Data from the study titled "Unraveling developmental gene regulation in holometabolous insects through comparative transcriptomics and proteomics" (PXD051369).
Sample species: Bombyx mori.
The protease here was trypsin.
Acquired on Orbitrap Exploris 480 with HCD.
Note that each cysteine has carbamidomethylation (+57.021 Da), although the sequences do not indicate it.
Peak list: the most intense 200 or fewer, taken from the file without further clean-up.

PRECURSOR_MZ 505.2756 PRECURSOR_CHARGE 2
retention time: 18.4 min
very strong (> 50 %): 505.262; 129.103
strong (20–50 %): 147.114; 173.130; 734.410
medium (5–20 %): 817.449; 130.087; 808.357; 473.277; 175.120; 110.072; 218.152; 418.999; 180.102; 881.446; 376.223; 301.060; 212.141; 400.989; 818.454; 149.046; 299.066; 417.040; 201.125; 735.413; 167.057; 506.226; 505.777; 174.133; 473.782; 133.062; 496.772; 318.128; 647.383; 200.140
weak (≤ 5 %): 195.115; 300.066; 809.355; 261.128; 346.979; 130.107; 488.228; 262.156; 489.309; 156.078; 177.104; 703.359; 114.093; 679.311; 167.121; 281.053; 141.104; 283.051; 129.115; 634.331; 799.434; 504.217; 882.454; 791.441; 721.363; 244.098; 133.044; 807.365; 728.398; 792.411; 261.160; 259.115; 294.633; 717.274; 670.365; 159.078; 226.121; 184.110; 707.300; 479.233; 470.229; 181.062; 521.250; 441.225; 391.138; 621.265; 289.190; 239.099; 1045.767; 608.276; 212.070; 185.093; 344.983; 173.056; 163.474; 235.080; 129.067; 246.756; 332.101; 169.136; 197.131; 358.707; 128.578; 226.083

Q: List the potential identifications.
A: KM[+15.9949]SSALSAAK, near certain

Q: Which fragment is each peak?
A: 129.10 is y1-18 | 147.11 is y1 | 734.41 is y8 | 817.45 is y9-64 | 130.09 is y1-17 | 473.28 is precursor-64(2+) | 218.15 is y2 | 881.45 is y9 | 376.22 is y4 | 212.14 is b2-64 | 818.45 is y9-64 isotope | 201.13 is y2-17 | 735.41 is y8 isotope | 473.78 is precursor-64(2+) isotope | 496.77 is precursor-17(2+) | 647.38 is y7 | 200.14 is y2-18 | 261.13 is b5(2+) | 130.11 is y1-18 isotope | 489.31 is y5 | 703.36 is b7-18 | 634.33 is b6 | 882.45 is y9 isotope | 721.36 is b7 | 728.40 is b8-64 | 792.41 is b8 | 259.12 is b2-17 | 521.25 is b5 | 441.23 is y9(2+) | 289.19 is y3 | 358.71 is y8-18(2+)

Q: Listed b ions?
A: b5, b6, b7 and b8.

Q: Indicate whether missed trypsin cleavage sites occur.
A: 1, C-terminal to K1.